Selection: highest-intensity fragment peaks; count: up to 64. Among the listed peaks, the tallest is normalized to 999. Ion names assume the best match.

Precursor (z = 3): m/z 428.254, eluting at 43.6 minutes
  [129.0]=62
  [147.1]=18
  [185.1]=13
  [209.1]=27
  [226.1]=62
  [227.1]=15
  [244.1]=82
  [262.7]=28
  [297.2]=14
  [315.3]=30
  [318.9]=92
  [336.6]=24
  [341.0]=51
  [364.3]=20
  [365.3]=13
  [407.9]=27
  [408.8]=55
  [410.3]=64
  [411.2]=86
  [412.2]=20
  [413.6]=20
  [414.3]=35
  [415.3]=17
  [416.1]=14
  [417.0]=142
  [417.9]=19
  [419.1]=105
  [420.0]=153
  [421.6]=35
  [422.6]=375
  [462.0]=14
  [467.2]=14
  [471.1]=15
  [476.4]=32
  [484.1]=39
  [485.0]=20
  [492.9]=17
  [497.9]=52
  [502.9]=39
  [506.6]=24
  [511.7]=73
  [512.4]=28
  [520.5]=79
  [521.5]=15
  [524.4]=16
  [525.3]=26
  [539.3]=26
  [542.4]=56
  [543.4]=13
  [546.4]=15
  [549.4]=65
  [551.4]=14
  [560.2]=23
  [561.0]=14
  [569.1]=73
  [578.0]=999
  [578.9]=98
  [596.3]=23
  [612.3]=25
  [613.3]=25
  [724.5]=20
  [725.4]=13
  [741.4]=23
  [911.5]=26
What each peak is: 226.1 y2-H2O, 244.1 y2, 315.3 y3, 364.3 y7 2+, 410.3 b4-H2O, 411.2 b4-NH3, 412.2 b4-NH3 isotope, 414.3 y4, 420.0 y8-NH3 2+, 422.6 precursor-H2O 3+, 520.5 b10 2+, 525.3 y5-NH3, 539.3 b5-NH3, 542.4 y5, 543.4 y5 isotope, 549.4 y10 2+, 578.0 y11 2+, 613.3 b6, 741.4 b7
Suggested sequence: KGLEQGKQVAPK
Confidence in the match: 0.99
Mods: none
Share of listed intensity explained: 59%
Observed mass: 1281.740 Da
Stretches of unproven order: L3-Q5, P11-K12

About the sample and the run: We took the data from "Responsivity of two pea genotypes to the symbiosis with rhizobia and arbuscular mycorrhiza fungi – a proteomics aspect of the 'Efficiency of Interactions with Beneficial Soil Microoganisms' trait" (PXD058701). Derived from Lathyrus oleraceus. Conditions of this sample: strain: k-8274 (cv. Vendevil, highly responsive); material: root; treatment: Rhizobium leguminosarum bv. viciae RCAM 1026 + arbuscular mycorrhizal fungi; time: 4 weeks growth; medium: non-sterile soil. Peptides were produced with trypsin as the protease. Run on LTQ Orbitrap, fragmented with CID. Fragment masses are of low resolution, good to about 0.5 m/z.